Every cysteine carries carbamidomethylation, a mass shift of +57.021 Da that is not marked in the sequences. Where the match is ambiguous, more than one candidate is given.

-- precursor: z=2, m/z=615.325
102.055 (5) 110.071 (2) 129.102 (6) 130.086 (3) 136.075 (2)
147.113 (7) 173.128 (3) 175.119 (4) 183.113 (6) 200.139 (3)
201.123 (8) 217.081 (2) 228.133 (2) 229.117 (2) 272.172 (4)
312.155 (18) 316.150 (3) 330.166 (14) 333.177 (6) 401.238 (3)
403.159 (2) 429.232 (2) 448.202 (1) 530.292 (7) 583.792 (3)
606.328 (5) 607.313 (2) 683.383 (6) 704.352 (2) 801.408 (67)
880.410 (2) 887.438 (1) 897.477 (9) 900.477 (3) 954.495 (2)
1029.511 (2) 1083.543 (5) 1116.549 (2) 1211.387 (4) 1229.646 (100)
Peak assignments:
  102.055 E immonium
  129.102 y1-H2O
  130.086 y1-NH3
  147.113 y1
  173.128 a2
  183.113 b2-H2O
  201.123 b2
  217.081 internal-SE
  229.117 internal-EV
  312.155 b3-H2O
  316.150 internal-SEV
  330.166 b3
  401.238 a4
  429.232 b4
  530.292 y5
  704.352 y7
  801.408 y8
  900.477 y9
  1029.511 y10
  1116.549 y11
First choice: LSEVPSSPAQSK (0.99)
Calculated mass: 1228.6299 Da
Backbone bonds with an ion: 7 of 11
Precursor neutral mass: 1228.635 Da

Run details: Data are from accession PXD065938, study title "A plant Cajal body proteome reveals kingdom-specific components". The sample was taken from Nicotiana benthamiana. Sample details: material: leaf nuclear fractions and isolated Cajal bodies; extract: fluorescence-activated sorted nuclei and particles, crosslink reversed; method: label-free, Orbitrap Exploris 480, top20 HCD; pooled peak list. Enzymatic digestion was performed using trypsin. Fragments with a clear isotope pattern were recalculated as singly charged ions.